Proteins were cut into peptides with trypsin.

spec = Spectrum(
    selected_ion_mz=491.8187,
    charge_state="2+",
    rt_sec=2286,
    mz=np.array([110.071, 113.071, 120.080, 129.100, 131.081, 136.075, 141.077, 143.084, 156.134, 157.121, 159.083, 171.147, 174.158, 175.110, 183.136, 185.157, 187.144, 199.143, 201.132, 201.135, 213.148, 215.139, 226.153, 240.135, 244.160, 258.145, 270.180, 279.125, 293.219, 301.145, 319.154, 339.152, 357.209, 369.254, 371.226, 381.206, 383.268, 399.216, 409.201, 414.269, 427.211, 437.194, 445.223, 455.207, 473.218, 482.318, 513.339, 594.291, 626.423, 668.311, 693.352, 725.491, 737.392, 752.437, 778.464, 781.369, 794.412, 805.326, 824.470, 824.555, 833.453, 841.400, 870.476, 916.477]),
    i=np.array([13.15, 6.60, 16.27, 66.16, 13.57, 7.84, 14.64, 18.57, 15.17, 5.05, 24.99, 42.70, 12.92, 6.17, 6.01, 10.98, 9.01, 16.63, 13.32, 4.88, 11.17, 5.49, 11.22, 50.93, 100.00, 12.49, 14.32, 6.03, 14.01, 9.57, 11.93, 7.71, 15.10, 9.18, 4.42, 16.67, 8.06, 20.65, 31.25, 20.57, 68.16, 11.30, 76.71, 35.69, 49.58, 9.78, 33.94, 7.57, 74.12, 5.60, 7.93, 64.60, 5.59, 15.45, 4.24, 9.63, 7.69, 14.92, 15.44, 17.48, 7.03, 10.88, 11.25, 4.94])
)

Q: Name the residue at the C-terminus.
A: That is lysine (K).

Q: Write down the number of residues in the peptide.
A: The peptide has 10 residues.

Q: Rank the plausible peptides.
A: GTVVLVGLPK, 99%

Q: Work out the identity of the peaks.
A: 414.269 (y4+), 513.339 (y5+), 626.423 (y6+), 725.491 (y7+), 824.555 (y8+), 258.145 (b3+), 357.209 (b4+), 129.100 (y1-H2O+), 226.153 (y2-H2O+), 240.135 (b3-H2O+), 131.081 (a2+), 270.180 (LVG internal), 383.268 (LVGL internal)

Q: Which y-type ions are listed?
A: y4, y5, y6, y7 and y8.

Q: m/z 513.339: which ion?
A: Ion: y5+. m/z: 513.339. Corresponds to the last 5 residues (VGLPK), charge 1+.

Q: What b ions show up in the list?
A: b3 and b4.

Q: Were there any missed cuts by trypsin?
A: None.